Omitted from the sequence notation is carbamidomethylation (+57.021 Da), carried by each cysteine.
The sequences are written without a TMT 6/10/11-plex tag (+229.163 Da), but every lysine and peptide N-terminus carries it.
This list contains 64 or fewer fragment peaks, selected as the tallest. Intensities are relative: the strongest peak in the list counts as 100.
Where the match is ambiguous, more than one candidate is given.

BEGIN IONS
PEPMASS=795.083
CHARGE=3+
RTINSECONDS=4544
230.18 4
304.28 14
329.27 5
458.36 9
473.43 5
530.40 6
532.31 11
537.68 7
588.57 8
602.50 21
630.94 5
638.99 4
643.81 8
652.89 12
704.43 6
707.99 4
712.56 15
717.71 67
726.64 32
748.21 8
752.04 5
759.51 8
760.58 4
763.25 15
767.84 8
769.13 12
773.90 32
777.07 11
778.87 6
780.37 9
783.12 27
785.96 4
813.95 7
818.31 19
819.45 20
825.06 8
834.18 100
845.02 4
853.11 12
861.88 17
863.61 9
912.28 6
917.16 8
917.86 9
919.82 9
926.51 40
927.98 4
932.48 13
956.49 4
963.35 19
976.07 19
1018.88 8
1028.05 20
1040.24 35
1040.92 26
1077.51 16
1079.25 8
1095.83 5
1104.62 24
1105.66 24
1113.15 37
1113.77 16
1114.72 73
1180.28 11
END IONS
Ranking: {"VESGDKETFIASEVEER": "high"}
Modifications: only the fixed ones; Formula: C97[13C]8H169N23[15N]2O37; Calculated mass: 2382.2320 Da; Explained intensity: 47%; Bonds covered: 10 of 16; Protein match: Lysine-specific demethylase 6B (KDM6B, O15054); Protein positions: 1110-1126; Organism: Homo sapiens; Precursor neutral mass: 2382.227 Da; Order not fixed by the main ion series: S3-D5, K6-T8, A11-S12, E16-R17
Labelled peaks: 304.28: y2, 532.31: y4, 819.45: y7, 932.48: y8, 834.18: y12++, 1028.05: y16++, 329.27: b1, 458.36: b2, 652.89: b8++, 726.64: b9++, 783.12: b10++, 861.88: b12++, 926.51: b13++, 976.07: b14++, 1040.92: b15++, 825.06: y12-H2O++, 853.11: b12-H2O++, 917.86: b13-H2O++, 602.50: b4 or b7++, 717.71: b9-H2O++ or b5

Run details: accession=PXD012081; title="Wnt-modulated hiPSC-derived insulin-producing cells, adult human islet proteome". Material from Homo sapiens was analysed. Experimental condition: run type: fraction series; material: hiPSC-derived pancreatic endocrine cells and adult pancreatic islets (mixed in TMT pool); extract: basic pH reversed-phase peptide fraction. Enzyme used for proteolysis: trypsin. Run on Orbitrap Fusion, fragmented with CID. Fragment m/z values are accurate only to about 0.5.